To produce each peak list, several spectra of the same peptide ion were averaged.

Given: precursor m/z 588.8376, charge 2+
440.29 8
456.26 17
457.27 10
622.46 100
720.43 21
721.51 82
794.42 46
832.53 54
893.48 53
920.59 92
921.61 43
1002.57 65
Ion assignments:
456.26  b4
622.46  y5
721.51  y6
794.42  b7-H2O
893.48  b8-H2O
920.59  y8
921.61  y8 isotope
Rank 1: QQAQVEQVL(+6.02)K
Match probability: 0.90
Modifications: a heavy SILAC label on L9
Chemical formula: C44[13C]6H87N15O17
Monoisotopic mass: 1175.6606 Da
Share of listed intensity explained: 73%
Cleavages seen: 3 of 9
Protein: Alanine--tRNA ligase (alaS, P00957)
Residues: 352-361

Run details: The sample analysed here came from Escherichia coli. Fragmentation = HCD. Fragments were measured at unit resolution, so match them within 0.5 m/z.